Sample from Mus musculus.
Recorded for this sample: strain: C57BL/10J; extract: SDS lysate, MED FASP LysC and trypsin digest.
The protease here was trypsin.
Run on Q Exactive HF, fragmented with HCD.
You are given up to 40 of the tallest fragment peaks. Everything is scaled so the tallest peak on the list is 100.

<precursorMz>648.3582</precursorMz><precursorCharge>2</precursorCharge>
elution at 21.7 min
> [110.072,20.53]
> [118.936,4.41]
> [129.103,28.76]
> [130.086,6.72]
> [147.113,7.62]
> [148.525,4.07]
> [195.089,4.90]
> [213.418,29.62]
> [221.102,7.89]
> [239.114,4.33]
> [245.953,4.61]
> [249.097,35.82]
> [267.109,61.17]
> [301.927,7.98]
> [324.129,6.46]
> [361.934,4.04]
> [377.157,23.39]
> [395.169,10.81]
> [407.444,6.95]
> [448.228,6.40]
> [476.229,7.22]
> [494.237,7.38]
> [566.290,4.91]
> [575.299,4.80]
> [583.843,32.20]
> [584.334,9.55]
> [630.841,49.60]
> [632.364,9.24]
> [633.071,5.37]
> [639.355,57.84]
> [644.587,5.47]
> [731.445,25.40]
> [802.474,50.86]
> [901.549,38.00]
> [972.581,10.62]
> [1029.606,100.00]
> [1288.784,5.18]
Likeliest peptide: EHGAVAVERVTK
ID confidence: near certain, 99%
Mods: none; Calculated mass: 1294.6993 Da; Mass error: +1.9 ppm; Backbone bonds with an ion: 8 of 11; From protein: NSFL1 cofactor p47 (Nsfl1c, Q9CZ44); Position in protein: 128-139; Species: Mus musculus; Measured neutral mass: 1294.702 Da; Stretches of unproven order: E8-T11
Interpreted peaks: 110.072 [H immonium]; 129.103 [y1-H2O]; 130.086 [y1-NH3]; 147.113 [y1]; 195.089 [int. HG]; 239.114 [a2]; 249.097 [b2-H2O]; 267.109 [b2]; 324.129 [b3]; 377.157 [b4-H2O]; 395.169 [b4]; 476.229 [b5-H2O]; 494.237 [b5]; 566.290 [b11-H2O++]; 575.299 [b11++]; 583.843 [y11++]; 632.364 [y5]; 639.355 [p-H2O++]; 731.445 [y6]; 802.474 [y7]; 901.549 [y8]; 972.581 [y9]; 1029.606 [y10]